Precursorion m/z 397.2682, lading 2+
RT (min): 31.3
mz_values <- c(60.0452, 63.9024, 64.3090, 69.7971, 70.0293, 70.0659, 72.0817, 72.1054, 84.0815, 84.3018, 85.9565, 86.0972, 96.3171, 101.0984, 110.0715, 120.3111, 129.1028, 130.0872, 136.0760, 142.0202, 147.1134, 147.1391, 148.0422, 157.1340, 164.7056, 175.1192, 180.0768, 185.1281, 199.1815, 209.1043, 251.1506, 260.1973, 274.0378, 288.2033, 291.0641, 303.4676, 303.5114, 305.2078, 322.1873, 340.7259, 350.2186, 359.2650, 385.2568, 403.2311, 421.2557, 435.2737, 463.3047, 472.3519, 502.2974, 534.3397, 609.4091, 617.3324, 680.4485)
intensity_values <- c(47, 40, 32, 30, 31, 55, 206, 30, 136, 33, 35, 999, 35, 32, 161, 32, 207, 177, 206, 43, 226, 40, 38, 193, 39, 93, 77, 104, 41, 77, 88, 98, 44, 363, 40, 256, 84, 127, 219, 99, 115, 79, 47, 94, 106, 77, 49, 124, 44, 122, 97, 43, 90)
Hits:
1) IAHLVLK - 0.99
Elemental formula: C38H68N10O8
Intensity explained: 66%
Bonds covered: 6 of 6
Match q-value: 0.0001
From protein: 26S proteasome non-ATPase regulatory subunit 4 (Rpn10, P55035)
Organism: Drosophila melanogaster
Assignments: 72.0817: V immonium, 84.0815: K-NH3 immonium, 86.0972: L/I immonium, 110.0715: H immonium, 129.1028: y1-H2O, 130.0872: y1-NH3, 147.1134: y1, 157.1340: a2, 185.1281: b2, 209.1043: internal AH, 251.1506: internal HL, 260.1973: y2, 305.2078: y5 2+, 322.1873: b3, 340.7259: y6 2+, 350.2186: internal HLV, 359.2650: y3, 421.2557: internal AHLV, 435.2737: b4, 463.3047: internal HLVL, 472.3519: y4, 534.3397: b5, 609.4091: y5, 680.4485: y6

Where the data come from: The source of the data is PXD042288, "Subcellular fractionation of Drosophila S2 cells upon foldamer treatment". Taxonomy: Drosophila melanogaster. Experimental condition: material: cultured cells; medium: Schneider's Drosophila medium; time: 48 h. The enzyme used for digestion was trypsin. How were the spectra acquired? On Q Exactive HF, using HCD.